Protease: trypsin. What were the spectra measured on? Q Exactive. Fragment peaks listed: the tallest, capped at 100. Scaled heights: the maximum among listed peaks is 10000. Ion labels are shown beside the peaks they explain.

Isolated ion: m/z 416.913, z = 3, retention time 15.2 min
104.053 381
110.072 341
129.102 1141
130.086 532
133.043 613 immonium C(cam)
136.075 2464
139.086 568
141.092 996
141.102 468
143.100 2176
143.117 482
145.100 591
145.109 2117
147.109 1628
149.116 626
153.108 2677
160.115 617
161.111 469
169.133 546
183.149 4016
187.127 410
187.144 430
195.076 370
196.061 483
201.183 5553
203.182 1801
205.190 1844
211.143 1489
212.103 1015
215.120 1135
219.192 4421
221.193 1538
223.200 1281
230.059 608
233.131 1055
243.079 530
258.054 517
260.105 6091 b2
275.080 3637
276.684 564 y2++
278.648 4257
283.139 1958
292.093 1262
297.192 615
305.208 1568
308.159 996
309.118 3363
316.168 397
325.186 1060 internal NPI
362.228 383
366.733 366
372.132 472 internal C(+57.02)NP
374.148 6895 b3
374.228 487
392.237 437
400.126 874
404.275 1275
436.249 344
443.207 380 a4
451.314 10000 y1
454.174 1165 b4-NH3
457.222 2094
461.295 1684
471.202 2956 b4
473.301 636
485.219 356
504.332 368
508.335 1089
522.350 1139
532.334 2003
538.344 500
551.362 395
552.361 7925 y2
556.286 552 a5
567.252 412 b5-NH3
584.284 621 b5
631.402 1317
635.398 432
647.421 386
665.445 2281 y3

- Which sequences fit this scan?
  * VC(+57.02)NPIITK(+304.21) [confident]

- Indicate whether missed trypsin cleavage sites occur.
  No site was missed.

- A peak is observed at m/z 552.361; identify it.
  The peak at m/z 552.361 comes from y2, that is, the last 2 residues (TK), charge 1+.

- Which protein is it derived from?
  Heat shock cognate 71 kDa protein (F4YAX4), residues 602 to 609; the same sequence is also encoded elsewhere (other genes: 4).